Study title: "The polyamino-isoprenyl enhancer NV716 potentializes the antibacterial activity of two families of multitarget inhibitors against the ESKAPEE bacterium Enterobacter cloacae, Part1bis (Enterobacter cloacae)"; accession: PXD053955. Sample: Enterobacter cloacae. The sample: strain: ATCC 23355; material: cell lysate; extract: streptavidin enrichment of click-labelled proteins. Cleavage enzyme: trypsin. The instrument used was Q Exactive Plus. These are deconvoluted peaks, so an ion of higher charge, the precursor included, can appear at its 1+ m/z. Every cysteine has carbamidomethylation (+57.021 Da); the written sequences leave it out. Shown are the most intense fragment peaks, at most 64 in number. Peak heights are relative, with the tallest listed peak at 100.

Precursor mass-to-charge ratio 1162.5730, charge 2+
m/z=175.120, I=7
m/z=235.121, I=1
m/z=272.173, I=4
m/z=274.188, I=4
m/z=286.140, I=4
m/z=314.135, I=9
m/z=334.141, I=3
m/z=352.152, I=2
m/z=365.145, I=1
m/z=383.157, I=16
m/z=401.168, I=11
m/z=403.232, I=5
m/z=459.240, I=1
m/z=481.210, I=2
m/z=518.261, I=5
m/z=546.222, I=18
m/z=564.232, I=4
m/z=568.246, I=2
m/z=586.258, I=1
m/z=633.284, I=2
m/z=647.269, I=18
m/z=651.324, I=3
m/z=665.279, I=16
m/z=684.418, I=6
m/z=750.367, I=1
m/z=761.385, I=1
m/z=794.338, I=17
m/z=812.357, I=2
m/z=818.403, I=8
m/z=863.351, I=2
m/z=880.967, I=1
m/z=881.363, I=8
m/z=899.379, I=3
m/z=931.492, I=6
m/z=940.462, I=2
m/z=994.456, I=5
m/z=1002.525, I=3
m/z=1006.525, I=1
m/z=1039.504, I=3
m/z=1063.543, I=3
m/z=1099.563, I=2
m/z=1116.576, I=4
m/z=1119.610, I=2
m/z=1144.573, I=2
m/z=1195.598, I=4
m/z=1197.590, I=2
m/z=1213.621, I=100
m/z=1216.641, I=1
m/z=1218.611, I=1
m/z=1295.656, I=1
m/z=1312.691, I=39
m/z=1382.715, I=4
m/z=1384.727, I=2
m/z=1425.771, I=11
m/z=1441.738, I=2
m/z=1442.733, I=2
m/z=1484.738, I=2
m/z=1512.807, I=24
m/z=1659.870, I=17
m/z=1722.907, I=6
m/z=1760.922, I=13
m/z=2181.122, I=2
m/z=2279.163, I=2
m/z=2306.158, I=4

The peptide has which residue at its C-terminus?
Arginine [R].

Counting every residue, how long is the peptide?
It contains 21 residues.

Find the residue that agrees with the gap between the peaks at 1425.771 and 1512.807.
They sit 87.036 apart, and that matches serine (S) (residue mass 87.032).

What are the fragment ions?
m/z 175.12: y1 +R
m/z 274.19: y2 +V
m/z 403.23: y3 +E
m/z 518.26: y4 +D
m/z 633.28: y5 +D
m/z 761.39: y6 +K
m/z 818.40: y7 +G
m/z 931.49: y8 +L
m/z 1002.53: y9 +A
m/z 1116.58: y10 +N
m/z 1213.62: y11 +P
m/z 1312.69: y12 +V
m/z 1425.77: y13 +I
m/z 1512.81: y14 +S
m/z 1659.87: y15 +F
m/z 1760.92: y16 +T
m/z 880.97: y16++
m/z 2181.12: y20
m/z 314.14: b3 +[Formyl]-DGI
m/z 401.17: b4 +S
m/z 564.23: b5 +Y
m/z 665.28: b6 +T
m/z 812.36: b7 +F
m/z 899.38: b8 +S
m/z 1295.66: y12-NH3
m/z 383.16: b4-H2O
m/z 546.22: b5-H2O
m/z 647.27: b6-H2O
m/z 794.34: b7-H2O
m/z 881.36: b8-H2O
m/z 994.46: b9-H2O
m/z 286.14: a3
m/z 334.14: internal-SYT-H2O
m/z 352.15: internal-SYT

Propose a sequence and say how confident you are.
[Formyl]-DGISYTFSIVPNALGKDDEVR
P(correct): 85%